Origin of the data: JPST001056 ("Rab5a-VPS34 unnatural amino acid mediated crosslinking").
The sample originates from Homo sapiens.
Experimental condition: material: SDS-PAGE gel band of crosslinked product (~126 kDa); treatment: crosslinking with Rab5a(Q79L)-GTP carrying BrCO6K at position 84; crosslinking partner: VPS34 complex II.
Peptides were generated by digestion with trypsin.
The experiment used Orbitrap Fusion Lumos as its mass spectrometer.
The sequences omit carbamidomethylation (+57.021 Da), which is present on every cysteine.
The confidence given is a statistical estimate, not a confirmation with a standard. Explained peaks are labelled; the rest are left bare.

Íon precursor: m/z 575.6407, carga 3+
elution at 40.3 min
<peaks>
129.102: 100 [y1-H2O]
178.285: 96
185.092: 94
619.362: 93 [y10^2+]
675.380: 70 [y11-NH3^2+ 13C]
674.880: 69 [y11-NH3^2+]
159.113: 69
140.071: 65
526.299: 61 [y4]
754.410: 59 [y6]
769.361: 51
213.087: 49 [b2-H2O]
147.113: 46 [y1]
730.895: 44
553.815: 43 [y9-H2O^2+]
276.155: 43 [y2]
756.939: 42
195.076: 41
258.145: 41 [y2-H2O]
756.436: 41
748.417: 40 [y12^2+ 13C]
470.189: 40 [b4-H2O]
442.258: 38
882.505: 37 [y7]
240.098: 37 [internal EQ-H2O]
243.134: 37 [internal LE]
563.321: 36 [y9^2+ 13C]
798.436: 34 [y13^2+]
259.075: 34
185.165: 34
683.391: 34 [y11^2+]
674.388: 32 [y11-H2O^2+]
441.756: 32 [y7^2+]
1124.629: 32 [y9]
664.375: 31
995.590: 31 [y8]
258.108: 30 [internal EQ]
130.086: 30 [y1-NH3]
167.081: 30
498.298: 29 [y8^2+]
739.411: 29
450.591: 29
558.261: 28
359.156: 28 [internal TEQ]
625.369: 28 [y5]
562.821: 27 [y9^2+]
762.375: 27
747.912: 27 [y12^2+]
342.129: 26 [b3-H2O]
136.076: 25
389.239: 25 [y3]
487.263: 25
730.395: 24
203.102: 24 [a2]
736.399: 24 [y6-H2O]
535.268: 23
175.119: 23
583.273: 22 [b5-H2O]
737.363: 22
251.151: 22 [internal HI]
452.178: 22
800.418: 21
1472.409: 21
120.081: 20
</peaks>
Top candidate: ETEQLEIKEVHIEK, probability 99%
Elemental formula: C75H125N19O27
Precursor mass error: +0.6 ppm
Intensity explained: 58%
Backbone bonds with an ion: 13 of 13
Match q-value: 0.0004
Organism: Homo sapiens
Measured neutral mass: 1723.900 Da
Order taken from the database: none